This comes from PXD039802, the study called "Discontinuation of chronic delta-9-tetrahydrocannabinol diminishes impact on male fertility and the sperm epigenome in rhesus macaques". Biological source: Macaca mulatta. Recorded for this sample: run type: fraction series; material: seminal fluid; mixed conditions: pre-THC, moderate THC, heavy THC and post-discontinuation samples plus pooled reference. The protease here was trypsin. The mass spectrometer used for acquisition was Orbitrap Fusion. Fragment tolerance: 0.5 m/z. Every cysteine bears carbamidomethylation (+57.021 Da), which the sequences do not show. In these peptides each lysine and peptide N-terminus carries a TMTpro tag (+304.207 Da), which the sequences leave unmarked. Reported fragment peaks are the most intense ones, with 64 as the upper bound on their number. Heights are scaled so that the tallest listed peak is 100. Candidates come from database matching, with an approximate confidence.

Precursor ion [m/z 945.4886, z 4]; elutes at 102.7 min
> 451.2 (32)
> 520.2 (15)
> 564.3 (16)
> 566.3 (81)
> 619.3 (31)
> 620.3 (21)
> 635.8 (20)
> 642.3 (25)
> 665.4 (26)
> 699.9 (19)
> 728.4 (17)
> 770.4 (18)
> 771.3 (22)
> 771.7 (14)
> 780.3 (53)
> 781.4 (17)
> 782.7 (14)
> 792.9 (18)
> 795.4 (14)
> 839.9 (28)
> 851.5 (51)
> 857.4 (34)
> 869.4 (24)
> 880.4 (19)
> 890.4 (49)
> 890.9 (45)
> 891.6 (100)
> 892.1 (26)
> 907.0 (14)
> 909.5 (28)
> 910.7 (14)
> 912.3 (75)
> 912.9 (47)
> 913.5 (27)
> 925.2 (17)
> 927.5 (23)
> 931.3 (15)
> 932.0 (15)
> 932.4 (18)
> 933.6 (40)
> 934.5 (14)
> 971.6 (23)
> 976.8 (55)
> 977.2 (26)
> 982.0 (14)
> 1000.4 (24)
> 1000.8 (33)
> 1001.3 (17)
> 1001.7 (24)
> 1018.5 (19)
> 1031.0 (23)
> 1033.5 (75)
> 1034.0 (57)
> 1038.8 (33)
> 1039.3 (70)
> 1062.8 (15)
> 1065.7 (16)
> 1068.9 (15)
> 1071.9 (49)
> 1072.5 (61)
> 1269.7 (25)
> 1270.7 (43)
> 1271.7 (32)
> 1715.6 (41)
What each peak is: y2 566.3; b15²⁺ 1033.5; y4 780.3; y5 851.5; y10²⁺ 857.4; y1 451.2; b5 909.5; b12²⁺ 839.9; y3 665.4; y7²⁺ 699.9; y9²⁺ 792.9; y8²⁺ 728.4; y19³⁺ 925.2; y4 isotope 781.4; b4 795.4; y11²⁺ 907.0; b5 isotope 910.7
Peptide call: FPVFNPATEEELCQVEEGDKADVDK, secure, 99%
Chemical formula: C148[13C]21H263N33[15N]6O55S
Precursor mass error: +0.6 ppm
Intensity explained: 27%
Bond coverage: 14 of 24
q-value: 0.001
Precursor neutral mass: 3777.925 Da
Residues whose order the peaks leave open: F1-F4, A7-L12, C13-Q14, D19-K20